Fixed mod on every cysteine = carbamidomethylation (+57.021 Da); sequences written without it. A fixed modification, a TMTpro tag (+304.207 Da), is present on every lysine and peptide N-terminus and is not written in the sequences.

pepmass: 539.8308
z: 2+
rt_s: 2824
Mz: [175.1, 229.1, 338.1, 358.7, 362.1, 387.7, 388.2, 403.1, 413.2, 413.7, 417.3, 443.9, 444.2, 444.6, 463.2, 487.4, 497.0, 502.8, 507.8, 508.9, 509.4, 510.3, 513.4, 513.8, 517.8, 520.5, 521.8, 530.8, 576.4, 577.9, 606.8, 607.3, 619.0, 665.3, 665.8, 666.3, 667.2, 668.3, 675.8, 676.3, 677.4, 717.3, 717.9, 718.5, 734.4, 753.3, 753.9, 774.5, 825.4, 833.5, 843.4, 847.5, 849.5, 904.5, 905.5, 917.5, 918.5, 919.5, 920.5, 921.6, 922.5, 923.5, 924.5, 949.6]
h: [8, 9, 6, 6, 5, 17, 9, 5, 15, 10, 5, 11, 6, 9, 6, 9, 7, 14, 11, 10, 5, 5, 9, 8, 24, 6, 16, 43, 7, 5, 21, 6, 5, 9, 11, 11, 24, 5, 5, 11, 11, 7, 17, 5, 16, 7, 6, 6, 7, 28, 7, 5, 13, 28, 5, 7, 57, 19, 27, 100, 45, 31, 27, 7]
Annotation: {"175.1": "y1 +R", "362.1": "b1 +G", "463.2": "b2 +T", "576.4": "b3 +L", "677.4": "b4 +T", "734.4": "b5 +G", "833.5": "b6 +V", "904.5": "b7 +A", "229.1": "y2-NH3", "530.8": "precursor-H2O++", "905.5": "b7 isotope"}
Suggested sequence: GTLTGVAR, probability 90%
Calculated monoisotopic mass: 1077.6467 Da | Precursor error: +0.3 ppm | Cleavages seen: 7 of 7 | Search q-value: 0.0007 | Source protein: HTH-type transcriptional regulator ywaE (KY5_2593c, A0A291Q7B4) | Organism: Streptomyces formicae | Observed mass: 1077.647 Da | Stretches of unproven order: none

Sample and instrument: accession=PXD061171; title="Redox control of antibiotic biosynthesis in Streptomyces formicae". Material from Streptomyces formicae was analysed. Sample conditions: material: whole-cell biomass; medium: SFM agar; time: 5 days growth. The digestion used trypsin. Note that the data were acquired on Orbitrap Eclipse with CID fragmentation. The fragment scans are low resolution (about ±0.5 m/z).